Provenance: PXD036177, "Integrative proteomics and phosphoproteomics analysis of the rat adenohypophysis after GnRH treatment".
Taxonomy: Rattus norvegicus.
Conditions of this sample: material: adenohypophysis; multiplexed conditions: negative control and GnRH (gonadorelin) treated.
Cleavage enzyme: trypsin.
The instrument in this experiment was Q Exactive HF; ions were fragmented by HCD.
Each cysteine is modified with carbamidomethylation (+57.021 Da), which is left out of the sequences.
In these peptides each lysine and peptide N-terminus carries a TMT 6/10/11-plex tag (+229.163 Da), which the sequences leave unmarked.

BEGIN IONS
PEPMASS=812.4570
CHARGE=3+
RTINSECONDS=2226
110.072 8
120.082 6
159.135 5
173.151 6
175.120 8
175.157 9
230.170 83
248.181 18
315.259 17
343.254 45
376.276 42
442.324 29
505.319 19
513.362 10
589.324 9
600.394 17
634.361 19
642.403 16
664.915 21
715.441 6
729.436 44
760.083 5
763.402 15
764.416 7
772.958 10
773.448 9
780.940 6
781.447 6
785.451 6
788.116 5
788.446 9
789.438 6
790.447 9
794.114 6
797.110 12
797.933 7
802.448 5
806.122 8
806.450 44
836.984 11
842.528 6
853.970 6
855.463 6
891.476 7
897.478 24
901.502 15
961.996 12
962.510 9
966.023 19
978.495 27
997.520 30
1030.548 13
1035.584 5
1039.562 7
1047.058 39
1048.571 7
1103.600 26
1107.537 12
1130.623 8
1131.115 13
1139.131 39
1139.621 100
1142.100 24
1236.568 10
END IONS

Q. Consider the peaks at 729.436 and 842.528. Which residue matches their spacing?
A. That is a gap of 113.092, so it matches leucine or isoleucine (L/I) (residue mass 113.084).

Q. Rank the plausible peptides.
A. LVAESLKEESQEEEK, 0.99

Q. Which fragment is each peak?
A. 376.276 = y1; 505.319 = y2; 634.361 = y3; 763.402 = y4; 891.476 = y5; 978.495 = y6; 1107.537 = y7; 1236.568 = y8; 853.970 = y10^2+; 897.478 = y11^2+; 961.996 = y12^2+; 997.520 = y13^2+; 1047.058 = y14^2+; 343.254 = b1; 442.324 = b2; 513.362 = b3; 642.403 = b4; 729.436 = b5; 842.528 = b6; 600.394 = b7^2+; 664.915 = b8^2+; 772.958 = b10^2+; 836.984 = b11^2+; 901.502 = b12^2+; 966.023 = b13^2+; 1030.548 = b14^2+; 315.259 = a1; 806.450 = prec-H2O^3+; 230.170 = cleaved tag